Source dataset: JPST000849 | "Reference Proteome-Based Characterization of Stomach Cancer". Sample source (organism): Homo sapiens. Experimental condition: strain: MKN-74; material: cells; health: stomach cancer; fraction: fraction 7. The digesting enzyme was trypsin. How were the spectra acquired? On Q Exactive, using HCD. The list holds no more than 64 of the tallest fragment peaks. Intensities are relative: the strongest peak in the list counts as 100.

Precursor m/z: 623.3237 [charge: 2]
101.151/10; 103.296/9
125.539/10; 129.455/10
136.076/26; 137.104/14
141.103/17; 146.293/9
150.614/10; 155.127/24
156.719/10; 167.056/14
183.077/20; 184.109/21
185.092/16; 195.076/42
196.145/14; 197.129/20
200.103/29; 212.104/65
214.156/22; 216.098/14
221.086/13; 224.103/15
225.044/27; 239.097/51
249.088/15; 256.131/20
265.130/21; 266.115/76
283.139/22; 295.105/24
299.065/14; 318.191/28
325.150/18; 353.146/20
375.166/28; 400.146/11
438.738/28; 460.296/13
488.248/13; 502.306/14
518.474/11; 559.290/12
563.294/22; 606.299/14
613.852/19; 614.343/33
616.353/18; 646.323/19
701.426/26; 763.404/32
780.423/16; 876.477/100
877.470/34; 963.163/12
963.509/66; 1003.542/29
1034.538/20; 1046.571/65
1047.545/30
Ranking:
- NPASPYNLAYK(+8)	high
Mods: a heavy SILAC label on K11 | Monoisotopic mass: 1244.6281 Da | Precursor mass error: +3.8 ppm | Matched intensity: 45% | Bonds covered: 7 of 10 | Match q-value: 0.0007 | From protein: Renin receptor (ATP6AP2, O75787) | Protein positions: 288-298 | Taxon: Homo sapiens | Neutral mass: 1244.633 Da | Stretches of unproven order: N1-P2, P5-Y6, L8-A9
Assigned peaks: 136.076 imm. Y, 155.127 y1, 184.109 a2, 195.076 b2-NH3, 212.104 b2, 256.131 int. PAS, 265.130 b3-H2O, 266.115 b3-NH3, 283.139 b3, 318.191 y2, 353.146 b4-NH3, 375.166 int. PYN, 438.738 y7(2+), 488.248 int. PYNL, 502.306 y4, 559.290 int. PYNLA, 616.353 y5, 876.477 y7, 963.509 y8, 1034.538 y9